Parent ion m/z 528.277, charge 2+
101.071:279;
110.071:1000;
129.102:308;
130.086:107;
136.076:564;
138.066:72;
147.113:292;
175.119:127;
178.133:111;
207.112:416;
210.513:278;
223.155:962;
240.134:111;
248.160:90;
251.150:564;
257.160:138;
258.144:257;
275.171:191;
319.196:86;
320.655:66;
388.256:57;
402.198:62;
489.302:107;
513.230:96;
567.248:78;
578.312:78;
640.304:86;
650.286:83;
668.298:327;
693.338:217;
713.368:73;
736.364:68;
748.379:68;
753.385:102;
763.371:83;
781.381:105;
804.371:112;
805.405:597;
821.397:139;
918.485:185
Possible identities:
1. HIGGSDTIQK [99%]
Molecular formula: C44H74N14O16
Bond coverage: 7 of 9
Protein: thioredoxin-disulfide reductase (NADPH) (LOC116305390, A0A6P8IYX5)
Observed mass: 1054.539 Da
Order not fixed by the main ion series: G4-D6
What each peak is:
101.071: immonium Q
110.071: immonium H
129.102: y1-H2O
130.086: y1-NH3
147.113: y1
223.155: a2
251.150: b2
257.160: y2-H2O
258.144: y2-NH3
275.171: y2
388.256: y3
489.302: y4
567.248: b6
640.304: a7
650.286: b7-H2O
668.298: b7
748.379: y7
753.385: a8
763.371: b8-H2O
781.381: b8
805.405: y8
918.485: y9
Further peaks fit a co-eluting peptide: AYQDASTATK (2+), giving y2 248.160, y3 319.196, y6 578.312, y7 693.338, y8 821.397

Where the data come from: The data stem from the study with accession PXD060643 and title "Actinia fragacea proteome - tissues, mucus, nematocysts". The sample analysed here came from Actinia fragacea. Sample details: material: nematocysts; extract: SDT buffer protein extract, trypsin digest. Digestion protease: trypsin. Measured on Q Exactive HF.